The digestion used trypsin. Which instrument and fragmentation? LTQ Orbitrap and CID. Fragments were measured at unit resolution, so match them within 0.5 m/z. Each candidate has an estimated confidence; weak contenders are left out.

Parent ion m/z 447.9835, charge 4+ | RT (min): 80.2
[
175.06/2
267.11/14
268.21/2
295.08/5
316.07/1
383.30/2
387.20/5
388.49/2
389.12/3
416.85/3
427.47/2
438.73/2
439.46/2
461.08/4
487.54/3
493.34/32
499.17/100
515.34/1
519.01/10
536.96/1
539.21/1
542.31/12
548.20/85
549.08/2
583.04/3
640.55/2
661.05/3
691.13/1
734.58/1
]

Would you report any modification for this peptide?
None to report.

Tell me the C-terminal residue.
Arginine, symbol R.

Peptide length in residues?
Residue count: 15.

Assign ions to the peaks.
ion	m/z
y3	387.20
y7^2+	416.85
y9^2+	519.01
y10^2+	583.04
y10^3+	389.12
y11^2+	640.55
y11^3+	427.47
y12^3+	461.08
y14^3+	548.20
b2	295.08
a2	267.11
y14-H2O^3+ or y14-NH3^3+	542.31

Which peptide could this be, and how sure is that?
FFNTDKGFGFIKPDR
Posterior probability: 0.99
Lower-ranked matches: -

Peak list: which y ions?
y3, y7, y9, y10, y11, y12 and y14.

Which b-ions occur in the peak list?
b2.

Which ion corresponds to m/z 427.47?
m/z 427.47 is assigned as y11^3+, that is, the last 11 residues (DKGFGFIKPDR), charge 3+.